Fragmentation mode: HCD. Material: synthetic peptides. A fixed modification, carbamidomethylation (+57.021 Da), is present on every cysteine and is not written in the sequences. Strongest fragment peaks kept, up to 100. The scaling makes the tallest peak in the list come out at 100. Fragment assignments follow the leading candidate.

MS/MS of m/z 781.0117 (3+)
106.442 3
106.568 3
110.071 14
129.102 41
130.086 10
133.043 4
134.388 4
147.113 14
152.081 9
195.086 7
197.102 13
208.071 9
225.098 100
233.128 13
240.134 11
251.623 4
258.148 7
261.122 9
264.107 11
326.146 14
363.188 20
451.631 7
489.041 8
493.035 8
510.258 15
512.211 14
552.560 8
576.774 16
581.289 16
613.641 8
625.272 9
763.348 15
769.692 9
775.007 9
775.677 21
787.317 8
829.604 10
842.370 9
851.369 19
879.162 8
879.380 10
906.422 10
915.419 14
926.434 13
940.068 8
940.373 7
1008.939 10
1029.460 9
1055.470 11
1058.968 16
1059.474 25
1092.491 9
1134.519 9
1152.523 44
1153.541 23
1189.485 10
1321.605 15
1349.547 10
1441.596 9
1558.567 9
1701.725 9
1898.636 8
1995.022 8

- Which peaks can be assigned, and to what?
  147.113 [y1]; 363.188 [y3]; 510.258 [y4]; 581.289 [y5]; 926.434 [y8]; 1055.470 [y9]; 1152.523 [y10]; 576.774 [y10 2+]; 1441.596 [y12]; 1701.725 [y14]; 851.369 [y14 2+]; 915.419 [y15 2+]; 1058.968 [y18 2+]; 225.098 [b2]; 326.146 [b3]; 512.211 [b5]; 1029.460 [b9]; 1189.485 [b10]; 129.102 [y1-H2O]; 130.086 [y1-NH3]; 258.148 [y2-H2O]; 1134.519 [y10-H2O]; 842.370 [y14-H2O 2+]; 906.422 [y15-H2O 2+]; 1558.567 [b13-NH3]; 197.102 [a2]; 775.007 [prec-H2O 3+]; 233.128 [internal-PY-CO]; 261.122 [internal-PY]; 110.071 [immonium H]; 133.043 [immonium C(cam)]; 1059.474 [y18 2+ iso1]

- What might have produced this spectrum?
  SHTGEKPYECPECGKAFSEK (very strong, 99%)

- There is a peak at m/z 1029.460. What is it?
  Assignment for m/z 1029.460: b9, i.e. the first 9 residues (SHTGEKPYE), charge 1+.

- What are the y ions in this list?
  y1, y3, y4, y5, y8, y9, y10, y12, y14, y15 and y18.